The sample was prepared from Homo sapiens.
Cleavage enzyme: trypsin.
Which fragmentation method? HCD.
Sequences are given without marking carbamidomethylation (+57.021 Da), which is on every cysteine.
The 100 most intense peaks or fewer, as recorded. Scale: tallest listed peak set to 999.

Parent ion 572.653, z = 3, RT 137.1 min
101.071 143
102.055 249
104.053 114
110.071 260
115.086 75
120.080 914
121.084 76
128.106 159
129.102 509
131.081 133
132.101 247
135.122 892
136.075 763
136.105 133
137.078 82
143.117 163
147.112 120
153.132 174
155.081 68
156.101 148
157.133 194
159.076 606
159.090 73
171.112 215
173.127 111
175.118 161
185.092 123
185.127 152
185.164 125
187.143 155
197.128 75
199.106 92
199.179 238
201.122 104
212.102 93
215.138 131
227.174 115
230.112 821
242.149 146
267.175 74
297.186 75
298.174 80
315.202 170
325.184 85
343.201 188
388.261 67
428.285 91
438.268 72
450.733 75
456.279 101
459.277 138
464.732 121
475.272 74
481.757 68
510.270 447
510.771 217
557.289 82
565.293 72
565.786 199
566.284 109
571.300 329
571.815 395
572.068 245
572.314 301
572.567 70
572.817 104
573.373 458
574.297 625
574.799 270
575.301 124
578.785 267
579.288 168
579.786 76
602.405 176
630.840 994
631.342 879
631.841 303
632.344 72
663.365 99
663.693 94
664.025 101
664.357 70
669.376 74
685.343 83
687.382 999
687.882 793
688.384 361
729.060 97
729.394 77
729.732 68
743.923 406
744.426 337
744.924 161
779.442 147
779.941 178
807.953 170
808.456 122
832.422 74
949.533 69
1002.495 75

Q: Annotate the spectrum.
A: 175.118 = y1, 459.277 = y4, 574.297 = y5, 481.757 = y8++, 510.270 = y9++, 630.840 = y11++, 687.382 = y12++, 743.923 = y13++, 779.442 = y14++, 807.953 = y15++, 159.076 = b2, 230.112 = b3, 456.279 = b5, 565.293 = y10-H2O++, 565.786 = y10-NH3++, 212.102 = b3-H2O, 325.184 = b4-H2O, 438.268 = b5-H2O, 131.081 = a2, 428.285 = a5, 157.133 = internal AL-CO, 185.127 = internal AL, 199.179 = internal LL-CO, 227.174 = internal LL, 242.149 = internal LQ, 101.071 = imm. Q, 120.080 = imm. F, 121.084 = imm. F isotope, 510.771 = y9++ isotope, 566.284 = y10-NH3++ isotope, 575.301 = y5 isotope, 631.342 = y11++ isotope, 631.841 = y11++ 2nd isotope, 632.344 = y11++ 3rd isotope, 687.882 = y12++ isotope, 688.384 = y12++ 2nd isotope, 744.426 = y13++ isotope, 744.924 = y13++ 2nd isotope, 779.941 = y14++ isotope, 808.456 = y15++ isotope

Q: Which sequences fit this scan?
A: TGALLLQGFIQDRAGR [0.99]